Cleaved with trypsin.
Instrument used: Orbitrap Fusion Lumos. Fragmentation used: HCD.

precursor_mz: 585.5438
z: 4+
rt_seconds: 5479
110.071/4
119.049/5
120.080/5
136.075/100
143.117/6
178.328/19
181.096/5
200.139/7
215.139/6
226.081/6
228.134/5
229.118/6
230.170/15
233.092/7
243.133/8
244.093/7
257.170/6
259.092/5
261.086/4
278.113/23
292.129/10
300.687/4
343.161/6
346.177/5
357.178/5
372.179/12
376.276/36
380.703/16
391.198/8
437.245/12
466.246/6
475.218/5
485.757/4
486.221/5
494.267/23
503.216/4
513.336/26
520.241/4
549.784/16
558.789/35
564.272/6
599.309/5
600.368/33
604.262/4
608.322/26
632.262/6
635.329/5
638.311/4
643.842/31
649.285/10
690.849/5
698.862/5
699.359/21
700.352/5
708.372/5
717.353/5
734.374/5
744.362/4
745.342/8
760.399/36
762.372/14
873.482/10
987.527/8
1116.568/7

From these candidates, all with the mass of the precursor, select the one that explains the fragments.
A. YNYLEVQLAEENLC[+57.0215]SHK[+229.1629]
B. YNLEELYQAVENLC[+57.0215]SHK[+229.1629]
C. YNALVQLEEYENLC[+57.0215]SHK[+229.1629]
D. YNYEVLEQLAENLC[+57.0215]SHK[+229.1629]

It's B: YNLEELYQAVENLC[+57.0215]SHK[+229.1629]. Series b and y, matched ions: 14 for A, 20 for B, 14 for C and 14 for D.

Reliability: 0.99
Explained peaks: 376.276 y1, 513.336 y2, 257.170 y2^2, 600.368 y3, 300.687 y3^2, 760.399 y4, 380.703 y4^2, 873.482 y5, 437.245 y5^2, 987.527 y6, 494.267 y6^2, 1116.568 y7, 558.789 y7^2, 608.322 y8^2, 643.842 y9^2, 278.113 b2, 391.198 b3, 520.241 b4, 649.285 b5, 762.372 b6, 485.757 y6-NH3^2, 549.784 y7-H2O^2, 635.329 y9-NH3^2, 698.862 y10-H2O^2, 699.359 y10-NH3^2, 261.086 b2-NH3, 503.216 b4-NH3, 632.262 b5-NH3, 744.362 b6-H2O, 745.342 b6-NH3, 734.374 a6, 200.139 internal NL-CO, 215.139 internal LE-CO, 226.081 internal EN-H2O, 228.134 internal NL, 229.118 internal VE, 243.133 internal LE, 244.093 internal EN, 259.092 internal EE, 292.129 internal YQ, 343.161 internal VEN, 357.178 internal NLE, 372.179 internal LEE, 486.221 internal NLEE, 110.071 immonium H, 136.075 immonium Y, 230.170 cleaved tag